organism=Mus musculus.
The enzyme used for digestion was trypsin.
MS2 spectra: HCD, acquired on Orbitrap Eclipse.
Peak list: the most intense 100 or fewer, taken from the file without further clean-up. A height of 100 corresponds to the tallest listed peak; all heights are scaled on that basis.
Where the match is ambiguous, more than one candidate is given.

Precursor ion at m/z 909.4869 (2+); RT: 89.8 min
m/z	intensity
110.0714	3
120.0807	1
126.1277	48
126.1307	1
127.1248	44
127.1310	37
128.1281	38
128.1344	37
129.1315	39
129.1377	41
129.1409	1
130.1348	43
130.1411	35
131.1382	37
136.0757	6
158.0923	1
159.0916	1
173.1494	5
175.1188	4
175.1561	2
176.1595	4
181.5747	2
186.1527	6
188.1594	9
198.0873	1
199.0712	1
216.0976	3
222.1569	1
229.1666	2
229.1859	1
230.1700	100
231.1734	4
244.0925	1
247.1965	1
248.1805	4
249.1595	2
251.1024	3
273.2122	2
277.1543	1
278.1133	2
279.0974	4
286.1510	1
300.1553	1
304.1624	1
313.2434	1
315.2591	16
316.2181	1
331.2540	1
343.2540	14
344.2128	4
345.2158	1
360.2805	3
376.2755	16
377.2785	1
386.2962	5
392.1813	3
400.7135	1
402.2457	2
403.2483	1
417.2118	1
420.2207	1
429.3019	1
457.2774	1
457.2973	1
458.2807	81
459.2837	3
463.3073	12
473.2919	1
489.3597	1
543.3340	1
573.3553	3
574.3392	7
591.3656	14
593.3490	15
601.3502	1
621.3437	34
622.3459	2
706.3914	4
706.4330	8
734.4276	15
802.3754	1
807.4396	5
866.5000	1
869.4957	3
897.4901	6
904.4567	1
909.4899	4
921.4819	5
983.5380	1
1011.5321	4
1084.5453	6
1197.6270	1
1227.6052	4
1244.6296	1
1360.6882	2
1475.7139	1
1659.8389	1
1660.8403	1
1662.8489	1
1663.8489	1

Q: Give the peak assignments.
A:
mz,ion
126.1277,reporter ion
126.1307,reporter ion
127.1248,reporter ion
127.1310,reporter ion
128.1281,reporter ion
128.1344,reporter ion
129.1315,reporter ion
129.1377,reporter ion
129.1409,reporter ion
130.1348,reporter ion
130.1411,reporter ion
131.1382,reporter ion
136.0757,imm Y
198.0873,int. NT-H2O
216.0976,int. NT
230.1700,cleaved tag
231.1734,cleaved tag isotope
244.0925,int. DQ
249.1595,int. YI-CO
251.1024,int. DY-CO
277.1543,int. YI
278.1133,int. YN
279.0974,int. DY
315.2591,a1
343.2540,b1
376.2755,y1
377.2785,y1 isotope
392.1813,int. DYI
458.2807,b2
459.2837,b2 isotope
463.3073,y2
573.3553,y3-H2O
574.3392,y3-NH3
591.3656,y3
593.3490,a3
621.3437,b3
622.3459,b3 isotope
706.3914,y4
706.4330,a4
734.4276,b4
807.4396,y5
869.4957,a5
897.4901,b5
904.4567,y6-NH3
909.4899,precursor²⁺
921.4819,y6
983.5380,a6
1011.5321,b6
1084.5453,y7
1197.6270,y8
1227.6052,b8
1360.6882,y9
1475.7139,y10

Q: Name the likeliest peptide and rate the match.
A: (tmt)-IDYIYNTDQSK(tmt)
Estimated confidence: 99%

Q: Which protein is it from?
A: Adhesion G protein-coupled receptor L3 (Adgrl3, Q80TS3), residues 407 to 417.

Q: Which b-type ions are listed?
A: b1, b2, b3, b4, b5, b6 and b8.

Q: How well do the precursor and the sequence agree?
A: The calculated m/z comes out at 909.4879, for an error of -1.1 ppm.